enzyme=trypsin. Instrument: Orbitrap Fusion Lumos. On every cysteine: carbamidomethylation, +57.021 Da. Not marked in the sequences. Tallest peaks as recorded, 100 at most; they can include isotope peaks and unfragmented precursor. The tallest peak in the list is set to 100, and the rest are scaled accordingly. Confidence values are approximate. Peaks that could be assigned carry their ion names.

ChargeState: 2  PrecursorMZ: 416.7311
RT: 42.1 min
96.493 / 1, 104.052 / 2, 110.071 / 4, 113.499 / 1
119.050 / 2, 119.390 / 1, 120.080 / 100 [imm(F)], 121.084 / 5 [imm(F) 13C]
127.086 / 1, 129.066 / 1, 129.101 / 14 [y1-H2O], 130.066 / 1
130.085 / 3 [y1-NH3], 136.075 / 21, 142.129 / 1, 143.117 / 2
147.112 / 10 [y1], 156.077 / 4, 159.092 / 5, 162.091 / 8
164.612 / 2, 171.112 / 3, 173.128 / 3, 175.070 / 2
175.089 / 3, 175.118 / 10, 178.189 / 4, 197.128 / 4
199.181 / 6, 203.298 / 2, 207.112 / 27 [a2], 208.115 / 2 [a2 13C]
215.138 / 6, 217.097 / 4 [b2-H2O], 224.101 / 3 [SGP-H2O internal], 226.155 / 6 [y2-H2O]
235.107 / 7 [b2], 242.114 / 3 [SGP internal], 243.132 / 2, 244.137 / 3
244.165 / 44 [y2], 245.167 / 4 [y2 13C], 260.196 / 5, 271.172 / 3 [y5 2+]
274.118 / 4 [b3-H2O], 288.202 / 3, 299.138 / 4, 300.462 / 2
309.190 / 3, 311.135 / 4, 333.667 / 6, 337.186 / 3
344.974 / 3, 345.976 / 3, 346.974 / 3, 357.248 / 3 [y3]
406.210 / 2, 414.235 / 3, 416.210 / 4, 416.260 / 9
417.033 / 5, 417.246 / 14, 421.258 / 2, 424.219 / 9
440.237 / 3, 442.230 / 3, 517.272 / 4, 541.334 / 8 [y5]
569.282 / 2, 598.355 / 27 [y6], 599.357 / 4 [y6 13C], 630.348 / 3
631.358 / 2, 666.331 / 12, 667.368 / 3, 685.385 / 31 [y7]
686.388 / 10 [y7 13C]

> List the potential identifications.
FSGPSLPK [99%]

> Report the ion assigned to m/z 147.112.
Peak m/z 147.112 -> y1: the last residue (K), charge 1+.